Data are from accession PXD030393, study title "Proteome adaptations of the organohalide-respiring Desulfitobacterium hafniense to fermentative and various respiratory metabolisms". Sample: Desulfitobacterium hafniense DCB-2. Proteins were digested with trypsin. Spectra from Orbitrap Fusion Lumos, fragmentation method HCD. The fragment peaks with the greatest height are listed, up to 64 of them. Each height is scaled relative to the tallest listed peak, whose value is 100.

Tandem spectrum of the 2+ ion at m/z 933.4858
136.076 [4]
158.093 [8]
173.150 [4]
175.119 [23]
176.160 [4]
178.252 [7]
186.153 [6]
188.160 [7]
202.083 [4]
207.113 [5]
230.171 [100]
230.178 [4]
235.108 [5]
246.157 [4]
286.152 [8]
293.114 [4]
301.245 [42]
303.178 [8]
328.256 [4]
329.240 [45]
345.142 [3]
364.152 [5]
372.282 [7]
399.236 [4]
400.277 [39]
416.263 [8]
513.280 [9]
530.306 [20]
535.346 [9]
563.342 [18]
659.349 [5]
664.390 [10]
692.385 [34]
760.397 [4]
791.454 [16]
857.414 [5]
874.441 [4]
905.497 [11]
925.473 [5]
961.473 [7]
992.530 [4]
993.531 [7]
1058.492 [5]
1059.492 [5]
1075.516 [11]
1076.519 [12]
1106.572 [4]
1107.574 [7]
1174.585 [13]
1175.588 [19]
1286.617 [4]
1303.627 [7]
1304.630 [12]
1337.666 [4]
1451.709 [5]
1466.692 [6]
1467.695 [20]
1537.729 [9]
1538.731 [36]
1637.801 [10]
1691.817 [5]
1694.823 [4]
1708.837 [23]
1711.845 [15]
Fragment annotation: {"y1+ +R": 175.119, "y2+ +A": 246.157, "y3+ +G": 303.178, "y4+ +I": 416.263, "y5+ +N": 530.306, "y6+ +E": 659.349, "y7+ +T": 760.397, "y8+ +N": 874.441, "y9+ +S": 961.473, "y10+ +N": 1075.516, "y11+ +V": 1174.585, "y12+ +E": 1303.627, "y13+ +Y": 1466.692, "y14+ +A": 1537.729, "b1+ +[+229.1629]-V": 329.240, "b2+ +A": 400.277, "b3+ +Y": 563.342, "b4+ +E": 692.385, "b5+ +V": 791.454, "b6+ +N": 905.497, "b7+ +S": 992.530, "b8+ +N": 1106.572, "y1-NH3+": 158.093, "y3-NH3+": 286.152, "y4-NH3+": 399.236, "y5-NH3+": 513.280, "y8-NH3+": 857.414, "y10-NH3+": 1058.492, "a1+": 301.245, "a2+": 372.282, "a3+": 535.346, "a4+": 664.390, "internal NS": 202.083, "internal AY-CO": 207.113, "internal AY": 235.108, "internal YE": 293.114, "internal NTE": 345.142, "internal AYE": 364.152, "imm. Y": 136.076, "tag ion": 230.171, "y10-NH3+ isotope": 1059.492, "y10+ isotope": 1076.519}
Match: [+229.1629]-VAYEVNSNTENIGAR (0.99)
Modifications: a TMT 6/10/11-plex tag on the N-terminus
Chemical formula: C76[13C]4H129N22[15N]O28
Mass error: +4.7 ppm
Share of listed intensity explained: 72%
Bonds covered: 14 of 14
Source protein: ATP-dependent protease ATPase subunit HslU (hslU, B8FRG8)
Location: 393-407